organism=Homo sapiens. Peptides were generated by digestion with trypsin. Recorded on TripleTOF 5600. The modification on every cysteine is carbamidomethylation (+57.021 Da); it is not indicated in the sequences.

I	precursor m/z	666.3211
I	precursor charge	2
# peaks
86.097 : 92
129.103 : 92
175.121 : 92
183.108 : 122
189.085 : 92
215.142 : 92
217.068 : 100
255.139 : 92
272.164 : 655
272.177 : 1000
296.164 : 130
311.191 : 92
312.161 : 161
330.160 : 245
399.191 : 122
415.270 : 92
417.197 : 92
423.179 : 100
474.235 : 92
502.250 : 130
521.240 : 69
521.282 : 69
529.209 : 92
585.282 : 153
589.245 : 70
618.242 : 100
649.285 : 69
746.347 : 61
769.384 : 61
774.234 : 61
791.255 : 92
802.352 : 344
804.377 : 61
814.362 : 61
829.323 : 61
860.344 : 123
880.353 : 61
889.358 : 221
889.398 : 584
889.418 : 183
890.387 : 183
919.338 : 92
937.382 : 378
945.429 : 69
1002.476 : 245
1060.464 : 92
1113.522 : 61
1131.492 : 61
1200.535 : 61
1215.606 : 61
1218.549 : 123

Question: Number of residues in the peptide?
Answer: 12 amino acid residues.

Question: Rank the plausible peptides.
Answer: ISELSGCTPDPR (confidence 0.99)

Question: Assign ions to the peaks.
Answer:
* 175.121 = y1
* 272.177 = y2
* 802.352 = y7
* 889.398 = y8
* 1002.476 = y9
* 1131.492 = y10
* 1218.549 = y11
* 330.160 = b3
* 945.429 = b9
* 1060.464 = b10
* 1200.535 = y11-H2O
* 312.161 = b3-H2O
* 417.197 = int(SELS)
* 86.097 = imm L/I

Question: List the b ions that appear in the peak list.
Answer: b3, b9 and b10.

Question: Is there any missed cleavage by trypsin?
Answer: It has none.

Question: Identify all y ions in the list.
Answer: y1, y2, y7, y8, y9, y10 and y11.